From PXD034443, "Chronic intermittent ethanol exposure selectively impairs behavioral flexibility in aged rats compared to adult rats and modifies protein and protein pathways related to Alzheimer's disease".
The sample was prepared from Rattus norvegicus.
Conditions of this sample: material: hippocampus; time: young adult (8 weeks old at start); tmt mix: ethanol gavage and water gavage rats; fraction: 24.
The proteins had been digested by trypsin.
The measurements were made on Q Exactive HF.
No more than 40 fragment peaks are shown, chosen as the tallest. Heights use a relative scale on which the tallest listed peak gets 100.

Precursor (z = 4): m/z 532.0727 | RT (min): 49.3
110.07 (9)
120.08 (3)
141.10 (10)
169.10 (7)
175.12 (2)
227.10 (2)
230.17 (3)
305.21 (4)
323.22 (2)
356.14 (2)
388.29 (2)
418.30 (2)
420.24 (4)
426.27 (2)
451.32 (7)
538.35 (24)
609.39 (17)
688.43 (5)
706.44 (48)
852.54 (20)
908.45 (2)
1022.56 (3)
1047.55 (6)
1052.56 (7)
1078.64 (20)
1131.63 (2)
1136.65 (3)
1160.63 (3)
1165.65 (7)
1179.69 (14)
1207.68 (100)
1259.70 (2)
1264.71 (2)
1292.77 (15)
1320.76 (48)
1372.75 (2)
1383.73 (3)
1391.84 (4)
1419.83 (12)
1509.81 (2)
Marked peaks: 451.32 y1; 538.35 y2; 609.39 y3; 706.44 y4; 420.24 b1; 852.54 b2; 1078.64 b4; 1207.68 b5; 1320.76 b6; 1419.83 b7; 688.43 y4-H2O; 1179.69 a5; 1292.77 a6; 1391.84 a7; 141.10 internal PA-CO; 169.10 internal PA; 227.10 internal PE; 356.14 internal PEE; 305.21 tag ion
Peptide candidates:
1. (+304.21)-DK(+304.21)PEEIVPASK(+304.21) (99%)
Modifications: a TMTpro tag on the N-terminus, a TMTpro tag on K2 and a TMTpro tag on K11
Precursor mass error: +0.2 ppm
Share of listed intensity explained: 84%
Bond coverage: 9 of 10
Source protein: SH3 and multiple ankyrin repeat domains protein 2 (Shank2, Q9QX74)
Position in protein: 396-406
Species: Rattus norvegicus
Residues the ladder does not order: P3-E4